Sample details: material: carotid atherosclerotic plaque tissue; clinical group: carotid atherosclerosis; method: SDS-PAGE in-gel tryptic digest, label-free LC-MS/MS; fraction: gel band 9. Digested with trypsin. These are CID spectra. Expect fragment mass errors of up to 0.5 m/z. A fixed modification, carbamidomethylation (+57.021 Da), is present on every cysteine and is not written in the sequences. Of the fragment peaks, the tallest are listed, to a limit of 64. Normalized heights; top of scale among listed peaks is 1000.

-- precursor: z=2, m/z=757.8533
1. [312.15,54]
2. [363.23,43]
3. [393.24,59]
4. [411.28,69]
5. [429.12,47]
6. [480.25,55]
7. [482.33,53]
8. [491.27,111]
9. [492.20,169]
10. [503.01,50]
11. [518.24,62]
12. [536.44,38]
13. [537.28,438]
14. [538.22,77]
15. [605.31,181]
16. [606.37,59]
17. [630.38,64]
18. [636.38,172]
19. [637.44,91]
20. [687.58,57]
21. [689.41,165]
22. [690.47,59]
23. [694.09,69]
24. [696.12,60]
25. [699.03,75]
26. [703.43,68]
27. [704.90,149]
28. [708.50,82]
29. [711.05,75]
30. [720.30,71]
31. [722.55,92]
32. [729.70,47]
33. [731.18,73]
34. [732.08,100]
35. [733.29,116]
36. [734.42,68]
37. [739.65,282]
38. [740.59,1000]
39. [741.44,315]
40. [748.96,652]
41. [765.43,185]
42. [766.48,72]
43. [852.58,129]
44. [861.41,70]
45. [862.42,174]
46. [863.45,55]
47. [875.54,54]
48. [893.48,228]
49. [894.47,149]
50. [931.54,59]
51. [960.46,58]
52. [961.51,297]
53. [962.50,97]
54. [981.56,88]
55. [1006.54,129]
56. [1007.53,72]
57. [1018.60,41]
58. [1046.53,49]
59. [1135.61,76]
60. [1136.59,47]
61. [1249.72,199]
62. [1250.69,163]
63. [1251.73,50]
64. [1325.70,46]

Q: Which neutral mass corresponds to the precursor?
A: Take the m/z, subtract 1.00728, multiply what remains by 2, and you get 1513.692 Da.

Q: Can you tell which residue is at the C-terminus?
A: Arginine (R)

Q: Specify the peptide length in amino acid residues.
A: 13 residues in total.

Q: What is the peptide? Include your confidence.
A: QHNEIQEVGSSMR (almost certain, 99%)

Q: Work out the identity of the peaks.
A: 393.24 y3, 480.25 y4, 537.28 y5, 636.38 y6, 765.43 y7, 893.48 y8, 1006.54 y9, 1135.61 y10, 1249.72 y11, 875.54 y8-18, 363.23 b3-17, 491.27 b4-18, 492.20 b4-17, 605.31 b5-17, 733.29 b6-17, 861.41 b7-18, 862.42 b7-17, 960.46 b8-18, 961.51 b8-17, 1018.60 b9-17, 748.96 prec-18^2+, 538.22 y5 isotope, 606.37 b5-17 isotope, 637.44 y6 isotope, 734.42 b6-17 isotope, 766.48 y7 isotope, 863.45 b7-17 isotope, 894.47 y8 isotope, 962.50 b8-17 isotope, 1136.59 y10 isotope, 1250.69 y11 isotope

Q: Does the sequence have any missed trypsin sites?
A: Missed cleavages: none.

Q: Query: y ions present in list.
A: y3, y4, y5, y6, y7, y8, y9, y10 and y11.

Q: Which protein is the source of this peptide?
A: Fibromodulin (FMOD, Q06828), residues 208 to 220.